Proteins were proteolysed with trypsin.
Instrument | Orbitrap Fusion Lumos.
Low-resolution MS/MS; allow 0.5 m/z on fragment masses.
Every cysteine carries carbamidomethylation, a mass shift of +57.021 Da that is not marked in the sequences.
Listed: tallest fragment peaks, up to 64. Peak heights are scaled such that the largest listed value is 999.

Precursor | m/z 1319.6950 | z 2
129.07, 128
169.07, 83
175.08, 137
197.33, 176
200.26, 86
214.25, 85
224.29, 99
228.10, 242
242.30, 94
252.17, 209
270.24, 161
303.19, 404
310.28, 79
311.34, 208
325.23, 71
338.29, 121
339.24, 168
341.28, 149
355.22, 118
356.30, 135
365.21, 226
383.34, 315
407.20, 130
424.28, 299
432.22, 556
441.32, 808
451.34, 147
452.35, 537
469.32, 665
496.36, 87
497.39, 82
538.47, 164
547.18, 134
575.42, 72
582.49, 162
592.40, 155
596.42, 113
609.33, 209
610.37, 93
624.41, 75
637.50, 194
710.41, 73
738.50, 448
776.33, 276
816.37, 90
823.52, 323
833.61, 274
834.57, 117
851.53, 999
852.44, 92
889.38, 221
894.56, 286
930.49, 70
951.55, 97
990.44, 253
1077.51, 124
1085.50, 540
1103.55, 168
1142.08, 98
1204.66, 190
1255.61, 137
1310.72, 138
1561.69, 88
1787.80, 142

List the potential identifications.
KLNLPATLPEGYHTLTLTQDEQR
Reliability: very high, 99%

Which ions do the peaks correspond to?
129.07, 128 [?]
169.07, 83 [?]
175.08, 137 [y1]
197.33, 176 [?]
200.26, 86 [?]
214.25, 85 [a2]
224.29, 99 [b2-H2O]
228.10, 242 [?]
242.30, 94 [b2]
252.17, 209 [?]
270.24, 161 [?]
303.19, 404 [y2]
310.28, 79 [?]
311.34, 208 [?]
325.23, 71 [?]
338.29, 121 [b3-H2O]
339.24, 168 [b3-NH3]
341.28, 149 [?]
355.22, 118 [?]
356.30, 135 [b3]
365.21, 226 [?]
383.34, 315 [?]
407.20, 130 [?]
424.28, 299 [?]
432.22, 556 [y3]
441.32, 808 [a4]
451.34, 147 [b4-H2O]
452.35, 537 [b4-NH3]
469.32, 665 [b4]
496.36, 87 [?]
497.39, 82 [?]
538.47, 164 [a5]
547.18, 134 [y4]
575.42, 72 [?]
582.49, 162 [?]
592.40, 155 [?]
596.42, 113 [?]
609.33, 209 [a6]
610.37, 93 [?]
624.41, 75 [?]
637.50, 194 [b6]
710.41, 73 [a7]
738.50, 448 [b7]
776.33, 276 [y6]
816.37, 90 [?]
823.52, 323 [a8]
833.61, 274 [b8-H2O]
834.57, 117 [?]
851.53, 999 [b8]
852.44, 92 [b8 isotope]
889.38, 221 [y7]
894.56, 286 [y15++]
930.49, 70 [b9-H2O]
951.55, 97 [?]
990.44, 253 [y8]
1077.51, 124 [b10]
1085.50, 540 [y19++]
1103.55, 168 [y9]
1142.08, 98 [y20++]
1204.66, 190 [y10]
1255.61, 137 [y22++]
1310.72, 138 [precursor-H2O++]
1561.69, 88 [y13]
1787.80, 142 [y15]